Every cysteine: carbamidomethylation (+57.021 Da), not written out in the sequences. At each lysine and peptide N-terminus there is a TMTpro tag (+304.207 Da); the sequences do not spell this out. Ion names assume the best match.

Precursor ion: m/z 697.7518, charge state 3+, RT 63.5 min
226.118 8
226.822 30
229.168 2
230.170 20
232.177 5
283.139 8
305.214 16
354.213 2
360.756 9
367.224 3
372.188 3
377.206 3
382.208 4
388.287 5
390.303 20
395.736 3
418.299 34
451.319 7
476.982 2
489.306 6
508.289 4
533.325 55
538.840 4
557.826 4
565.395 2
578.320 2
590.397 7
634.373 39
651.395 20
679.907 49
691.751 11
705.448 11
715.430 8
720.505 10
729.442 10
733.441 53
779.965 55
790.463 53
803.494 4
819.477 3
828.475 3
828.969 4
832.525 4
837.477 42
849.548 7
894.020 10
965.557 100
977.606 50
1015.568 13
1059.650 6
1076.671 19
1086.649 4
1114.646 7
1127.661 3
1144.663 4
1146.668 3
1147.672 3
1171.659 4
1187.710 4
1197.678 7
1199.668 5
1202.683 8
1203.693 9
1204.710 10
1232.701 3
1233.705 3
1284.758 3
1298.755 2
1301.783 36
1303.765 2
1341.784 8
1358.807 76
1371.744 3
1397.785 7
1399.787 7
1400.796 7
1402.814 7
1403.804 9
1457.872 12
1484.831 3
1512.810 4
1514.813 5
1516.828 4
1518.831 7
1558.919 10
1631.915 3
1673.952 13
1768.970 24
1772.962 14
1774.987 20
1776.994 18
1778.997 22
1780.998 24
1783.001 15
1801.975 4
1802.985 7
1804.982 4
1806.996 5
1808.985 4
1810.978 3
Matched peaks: y(3) +LKR at 720.505; y(3)(2+) at 360.756; y(4) +E at 849.548; y(6) +GA at 977.606; y(6)(2+) at 489.306; y(7) +V at 1076.671; y(7)(2+) at 538.840; y(9) +PQ at 1301.783; y(9)(2+) at 651.395; y(10) +G at 1358.807; y(10)(2+) at 679.907; y(11) +V at 1457.872; y(11)(2+) at 729.442; y(12) +T at 1558.919; y(12)(2+) at 779.965; y(13) +D at 1673.952; y(13)(2+) at 837.477; b(1) +I at 418.299; b(2) +D at 533.325; b(3) +T at 634.373; b(4) +V at 733.441; b(5) +G at 790.463; b(7) +PQ at 1015.568; b(8) +V at 1114.646; b(9) +G at 1171.659; b(11) +AE at 1371.744; b(12) +L at 1484.831; y(2)-NH3 at 590.397; y(4)-NH3 at 832.525; y(7)-NH3 at 1059.650; y(8)-NH3 at 1187.710; y(9)-NH3 at 1284.758; y(10)-NH3 at 1341.784; y(13)-H2O(2+) at 828.475; y(13)-NH3(2+) at 828.969; b(4)-H2O at 715.430; a(1) at 390.303; a(4) at 705.448; a(8) at 1086.649; precursor-H2O(3+) at 691.751; int(PQ) at 226.118; int(GPQ) at 283.139; int(VGPQ) at 382.208; whole tag at 305.214
Interpretation: IDTVGPQVGAELKR
Estimated confidence: almost certain, 99%
Alternative assignments: none
Chemical formula: C80[13C]14H161N21[15N]4O27
Theoretical neutral mass: 2090.2345 Da
Error: -0.4 ppm
Matched intensity: 62%
Bonds covered: 11 of 13
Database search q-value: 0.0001
Protein match: Protein-export membrane protein SecF (secF, Q6MKZ3)
Residues the ladder does not order: P6-Q7, K13-R14

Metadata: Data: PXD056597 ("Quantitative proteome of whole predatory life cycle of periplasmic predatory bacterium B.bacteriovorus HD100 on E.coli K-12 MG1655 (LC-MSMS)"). The sample analysed here came from Bdellovibrio bacteriovorus HD100. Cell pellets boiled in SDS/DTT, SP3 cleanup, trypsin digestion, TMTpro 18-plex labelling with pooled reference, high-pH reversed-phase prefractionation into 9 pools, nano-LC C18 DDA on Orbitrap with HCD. Sample conditions: strain: HD100 and K-12 MG1655; material: cell pellet; genotype: wild type; medium: Ca/HEPES buffer. Protease: trypsin. Note that the instrument was Orbitrap Fusion Lumos.